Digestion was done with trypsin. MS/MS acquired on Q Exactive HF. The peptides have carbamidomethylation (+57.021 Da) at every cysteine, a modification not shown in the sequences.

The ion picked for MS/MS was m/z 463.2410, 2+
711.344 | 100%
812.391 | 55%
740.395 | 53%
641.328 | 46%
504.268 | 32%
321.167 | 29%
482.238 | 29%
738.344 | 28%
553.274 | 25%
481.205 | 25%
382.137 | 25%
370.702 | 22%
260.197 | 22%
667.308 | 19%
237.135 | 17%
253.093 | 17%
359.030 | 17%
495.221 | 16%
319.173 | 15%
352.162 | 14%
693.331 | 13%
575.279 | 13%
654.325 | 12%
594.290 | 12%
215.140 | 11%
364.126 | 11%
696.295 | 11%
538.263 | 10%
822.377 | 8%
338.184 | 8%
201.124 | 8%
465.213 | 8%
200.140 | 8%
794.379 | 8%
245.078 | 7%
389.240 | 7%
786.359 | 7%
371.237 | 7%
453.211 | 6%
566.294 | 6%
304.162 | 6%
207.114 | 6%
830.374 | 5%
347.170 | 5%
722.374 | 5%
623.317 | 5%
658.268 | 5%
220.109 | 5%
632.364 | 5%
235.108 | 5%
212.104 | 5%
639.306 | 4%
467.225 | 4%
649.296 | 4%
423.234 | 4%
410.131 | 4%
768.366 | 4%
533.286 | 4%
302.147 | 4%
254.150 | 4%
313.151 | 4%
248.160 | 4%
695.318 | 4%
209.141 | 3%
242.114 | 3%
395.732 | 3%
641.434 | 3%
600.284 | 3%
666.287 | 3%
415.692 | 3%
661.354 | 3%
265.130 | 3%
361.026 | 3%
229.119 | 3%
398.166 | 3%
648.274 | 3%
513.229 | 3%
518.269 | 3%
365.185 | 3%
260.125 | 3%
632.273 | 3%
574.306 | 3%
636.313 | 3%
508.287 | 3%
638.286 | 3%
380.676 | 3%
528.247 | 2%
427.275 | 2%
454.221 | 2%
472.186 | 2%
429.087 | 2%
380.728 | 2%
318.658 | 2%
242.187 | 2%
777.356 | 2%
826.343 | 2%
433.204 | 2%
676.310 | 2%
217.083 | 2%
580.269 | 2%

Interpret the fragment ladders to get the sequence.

Precursor m/z 463.2410, charge 2+, neutral mass 924.467 Da.

y ladder, read from the C-terminal end, beginning with water plus a proton (19.018):
y(n) 319.173: +300.155 = an unassigned stretch
y(n) 482.238: +163.065 = Y
y(n) 553.274: +71.036 = A
y(n) 654.325: +101.051 = T
y(n) 711.344: +57.019 = G
y(n) 812.391: +101.047 = T
Step from the final y ion to the whole peptide (MH+): 113.08 = L/I

Sequence with mass gaps: LTGTAY[300.155 Da]. L is written for L/I.

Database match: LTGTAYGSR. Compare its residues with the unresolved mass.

300.155: GSR, 300.155 by calculation
The peptide's calculated mass is 924.466 Da.

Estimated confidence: 0.99
Peak identities: b2 = 215.140; int(TGT-18) = 242.114; b3-18 = 254.150; int(TGT) = 260.125; y3-17 = 302.147; y6-18^2 = 318.658; y3 = 319.173; y7-18^2 = 347.170; y4-17 = 465.213; y4 = 482.238; y5 = 553.274; y6-18 = 636.313; y6 = 654.325; y7-18 = 693.331; y7 = 711.344; y8-18 = 794.379; y8 = 812.391